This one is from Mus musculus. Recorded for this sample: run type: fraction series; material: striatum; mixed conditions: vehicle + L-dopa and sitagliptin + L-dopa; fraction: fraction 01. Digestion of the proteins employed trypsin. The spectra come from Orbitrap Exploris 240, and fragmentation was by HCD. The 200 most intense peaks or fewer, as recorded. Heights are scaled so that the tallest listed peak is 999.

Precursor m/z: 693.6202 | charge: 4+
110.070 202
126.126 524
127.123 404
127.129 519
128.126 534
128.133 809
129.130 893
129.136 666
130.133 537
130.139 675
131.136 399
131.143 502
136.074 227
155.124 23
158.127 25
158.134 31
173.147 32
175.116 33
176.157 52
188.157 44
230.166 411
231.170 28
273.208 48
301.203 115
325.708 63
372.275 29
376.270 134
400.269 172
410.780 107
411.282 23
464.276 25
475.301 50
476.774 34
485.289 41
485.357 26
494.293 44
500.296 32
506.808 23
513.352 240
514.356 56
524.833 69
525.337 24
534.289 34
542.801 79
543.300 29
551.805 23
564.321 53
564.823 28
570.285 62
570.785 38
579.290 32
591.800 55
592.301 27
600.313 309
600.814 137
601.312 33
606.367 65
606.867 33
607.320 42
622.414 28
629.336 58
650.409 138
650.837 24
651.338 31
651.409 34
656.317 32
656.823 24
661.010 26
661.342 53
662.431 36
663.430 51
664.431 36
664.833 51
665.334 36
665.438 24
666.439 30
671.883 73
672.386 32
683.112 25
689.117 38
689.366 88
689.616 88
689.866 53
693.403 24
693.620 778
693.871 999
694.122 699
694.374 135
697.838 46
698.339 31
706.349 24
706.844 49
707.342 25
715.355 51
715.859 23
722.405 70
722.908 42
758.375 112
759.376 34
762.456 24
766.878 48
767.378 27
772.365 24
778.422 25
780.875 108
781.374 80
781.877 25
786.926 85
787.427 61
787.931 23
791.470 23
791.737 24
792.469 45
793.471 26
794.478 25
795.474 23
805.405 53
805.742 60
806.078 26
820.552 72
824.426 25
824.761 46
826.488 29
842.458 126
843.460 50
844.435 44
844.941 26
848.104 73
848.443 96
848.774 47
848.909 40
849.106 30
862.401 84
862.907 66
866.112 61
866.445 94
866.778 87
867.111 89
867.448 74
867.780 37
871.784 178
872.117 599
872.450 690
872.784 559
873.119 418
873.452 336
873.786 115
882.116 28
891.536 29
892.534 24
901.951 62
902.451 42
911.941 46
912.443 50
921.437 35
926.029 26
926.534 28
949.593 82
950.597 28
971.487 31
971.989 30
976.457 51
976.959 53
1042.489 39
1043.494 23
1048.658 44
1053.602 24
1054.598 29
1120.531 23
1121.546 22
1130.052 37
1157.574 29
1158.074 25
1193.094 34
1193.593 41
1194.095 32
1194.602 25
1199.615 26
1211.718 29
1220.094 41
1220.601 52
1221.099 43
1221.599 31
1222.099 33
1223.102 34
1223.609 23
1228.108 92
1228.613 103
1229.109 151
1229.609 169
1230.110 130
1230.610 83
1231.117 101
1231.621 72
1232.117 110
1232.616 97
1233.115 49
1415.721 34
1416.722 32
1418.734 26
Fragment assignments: 376.270 [y1 +K[TMT6plex]] | 820.552 [y3 +SK[TMT6plex]] | 410.780 [y3++] | 949.593 [y4 +E] | 475.301 [y4++] | 1048.658 [y5 +V] | 524.833 [y5++] | 1211.718 [y6 +Y] | 606.367 [y6++] | 671.883 [y7++ +M] | 722.405 [y8++ +T] | 786.926 [y9++ +E] | 844.435 [y10++ +D] | 901.951 [y11++ +D] | 1130.052 [y14++ +HYR] | 824.426 [y16+++ +VI] | 301.203 [b1 +[TMT6plex]-A] | 400.269 [b2 +V] | 513.352 [b3 +I] | 650.409 [b4 +H] | 325.708 [b4++] | 485.289 [b6++ +YR] | 542.801 [b7++ +D] | 1199.615 [b8 +D] | 600.313 [b8++] | 664.833 [b9++ +E] | 715.355 [b10++ +T] | 780.875 [b11++ +M] | 862.401 [b12++ +Y] | 911.941 [b13++ +V] | 976.457 [b14++ +E] | 971.487 [y12-NH3++] | 476.774 [b6-NH3++] | 534.289 [b7-NH3++] | 591.800 [b8-NH3++] | 656.317 [b9-NH3++] | 706.349 [b10-H2O++] | 706.844 [b10-NH3++] | 772.365 [b11-NH3++] | 273.208 [a1] | 372.275 [a2] | 485.357 [a3] | 622.414 [a4] | 689.117 [precursor-H2O++++] | 689.366 [precursor-NH3++++] | 693.620 [precursor++++] | 110.070 [imm(H)] | 136.074 [imm(Y)] | 230.166 [cleaved tag] | 126.126 [reporter] | 127.123 [reporter] | 127.129 [reporter] | 128.126 [reporter] | 128.133 [reporter] | 129.130 [reporter] | 129.136 [reporter] | 130.133 [reporter] | 130.139 [reporter] | 131.136 [reporter] | 131.143 [reporter] | 231.170 [cleaved tag 13C] | 411.282 [y3++ 13C] | 514.356 [b3 13C] | 525.337 [y5++ 13C] | 543.300 [b7++ 13C] | 592.301 [b8-NH3++ 13C] | 600.814 [b8++ 13C] | 601.312 [b8++ 13C2] | 606.867 [y6++ 13C] | 651.409 [b4 13C] | 656.823 [b9-NH3++ 13C] | 665.334 [b9++ 13C] | 672.386 [y7++ 13C] | 689.616 [precursor-NH3++++ 13C] | 689.866 [precursor-NH3++++ 13C2] | 693.871 [precursor++++ 13C] | 694.122 [precursor++++ 13C2] | 694.374 [precursor++++ 13C3] | 707.342 [b10-NH3++ 13C] | 715.859 [b10++ 13C] | 722.908 [y8++ 13C] | 781.374 [b11++ 13C] | 781.877 [b11++ 13C2] | 787.427 [y9++ 13C] | 787.931 [y9++ 13C2] | 824.761 [y16+++ 13C] | 844.941 [y10++ 13C] | 862.907 [b12++ 13C] | 902.451 [y11++ 13C] | 912.443 [b13++ 13C] | 950.597 [y4 13C] | 971.989 [y12-NH3++ 13C] | 976.959 [b14++ 13C]
Candidates, best first:
1. [TMT6plex]-AVIHYRDDETMYVESK[TMT6plex]K[TMT6plex] | high, 99%
Mods: a TMT 6/10/11-plex tag on the N-terminus, a TMT 6/10/11-plex tag on K16 and a TMT 6/10/11-plex tag on K17
Molecular formula: C115[13C]12H202N27[15N]3O36S
Calculated mass: 2770.4932 Da
Error: -15.0 ppm
Cleavages seen: 14 of 16
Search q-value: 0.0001
Organism: Mus musculus
Stretches of unproven order: Y5-R6, S15-K16